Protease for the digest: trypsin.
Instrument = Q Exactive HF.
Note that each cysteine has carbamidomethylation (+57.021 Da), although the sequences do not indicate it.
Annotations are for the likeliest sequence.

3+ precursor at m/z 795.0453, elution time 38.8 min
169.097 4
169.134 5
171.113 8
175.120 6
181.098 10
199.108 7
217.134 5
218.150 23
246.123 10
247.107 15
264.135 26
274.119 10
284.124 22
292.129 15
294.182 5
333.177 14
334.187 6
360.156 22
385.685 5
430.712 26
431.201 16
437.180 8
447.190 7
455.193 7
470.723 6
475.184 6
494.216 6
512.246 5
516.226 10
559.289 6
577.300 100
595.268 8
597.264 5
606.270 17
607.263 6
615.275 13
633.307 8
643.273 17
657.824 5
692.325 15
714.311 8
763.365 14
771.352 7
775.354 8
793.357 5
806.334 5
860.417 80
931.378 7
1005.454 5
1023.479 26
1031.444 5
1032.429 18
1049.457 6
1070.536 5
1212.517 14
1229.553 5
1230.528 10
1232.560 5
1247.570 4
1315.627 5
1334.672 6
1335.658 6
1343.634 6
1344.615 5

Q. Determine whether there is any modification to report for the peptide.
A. No, none.

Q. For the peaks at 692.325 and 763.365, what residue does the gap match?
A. For a gap of 71.040, the match is alanine (A), with residue mass 71.037.

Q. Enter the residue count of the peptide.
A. 20 amino acid residues.

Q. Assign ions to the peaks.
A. 169.10 (internal-PA), 171.11 (internal-TP-CO), 181.10 (internal-TP-H2O), 199.11 (internal-TP), 218.15 (y2+), 264.14 (a2+), 274.12 (b2-H2O+), 284.12 (internal-PAD), 292.13 (b2+), 333.18 (y3+), 334.19 (internal-PVH), 360.16 (internal-DPF), 385.69 (b6-H2O++), 430.71 (y8++), 437.18 (b3-H2O+), 447.19 (internal-YPAD), 455.19 (b3+), 475.18 (internal-DPFD), 494.22 (internal-PVHC), 512.25 (y9++), 516.23 (b8-H2O++), 559.29 (y5-H2O+), 577.30 (y5+), 595.27 (internal-PVHCT), 615.28 (b10-H2O++), 633.31 (b5-H2O+), 643.27 (internal-PADPFD), 692.33 (y6+), 763.37 (y7+), 771.35 (b6-NH3+), 860.42 (y8+), 931.38 (b7-NH3+), 1023.48 (y9+), 1031.44 (b8-H2O+), 1032.43 (b8-NH3+), 1049.46 (b8+), 1229.55 (b10-H2O+), 1230.53 (b10-NH3+), 1334.67 (y12+)

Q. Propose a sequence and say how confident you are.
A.
1. QYYPVHCTPTIYPADPFDAK, probability 99%

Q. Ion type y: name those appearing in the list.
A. y2, y3, y5, y6, y7, y8, y9 and y12.